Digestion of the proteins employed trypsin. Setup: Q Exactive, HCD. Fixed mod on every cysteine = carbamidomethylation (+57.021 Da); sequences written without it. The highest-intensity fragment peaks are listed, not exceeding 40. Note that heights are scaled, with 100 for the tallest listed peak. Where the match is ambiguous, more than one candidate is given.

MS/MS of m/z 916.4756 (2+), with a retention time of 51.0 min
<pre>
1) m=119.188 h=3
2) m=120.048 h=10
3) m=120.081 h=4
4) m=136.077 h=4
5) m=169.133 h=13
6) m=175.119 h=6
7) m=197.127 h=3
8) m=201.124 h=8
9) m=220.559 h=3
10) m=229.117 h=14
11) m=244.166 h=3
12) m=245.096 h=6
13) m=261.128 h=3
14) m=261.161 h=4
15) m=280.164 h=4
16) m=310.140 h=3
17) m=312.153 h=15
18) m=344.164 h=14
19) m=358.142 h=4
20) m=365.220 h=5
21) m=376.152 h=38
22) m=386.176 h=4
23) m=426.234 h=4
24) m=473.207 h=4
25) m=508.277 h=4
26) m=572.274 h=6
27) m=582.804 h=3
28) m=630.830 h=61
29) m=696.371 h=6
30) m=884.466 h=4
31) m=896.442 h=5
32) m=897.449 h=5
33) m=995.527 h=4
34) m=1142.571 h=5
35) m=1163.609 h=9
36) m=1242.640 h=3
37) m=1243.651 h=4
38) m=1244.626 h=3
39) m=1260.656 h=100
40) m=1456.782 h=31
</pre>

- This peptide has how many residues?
  Length: 17 residues.

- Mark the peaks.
  175.119 y(1) +R, 696.371 y(6), 896.442 y(8) +AE, 995.527 y(9) +V, 1163.609 y(11) +PA, 1260.656 y(12) +P, 630.830 y(12)²⁺, 1456.782 y(14) +PV, 229.117 b(2) +DL, 376.152 b(3) +M[+15.9949], 473.207 b(4) +P, 572.274 b(5) +V, 1242.640 y(12)-H2O, 1243.651 y(12)-NH3, 312.153 b(3)-CH4SO, 358.142 b(3)-H2O, 508.277 b(5)-CH4SO, 201.124 a(2), 884.466 precursor-CH4SO²⁺, 169.133 int. PV-CO, 197.127 int. PV, 245.096 int. M[+15.9949]P, 261.128 int. LM[+15.9949], 344.164 int. M[+15.9949]PV, 365.220 int. VPPA, 136.077 immonium Y, 897.449 y(8) iso1

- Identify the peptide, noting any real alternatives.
  DLM[+15.9949]PVPPAVAEYSTGLR
Estimated probability: 0.90
Competing matches: none found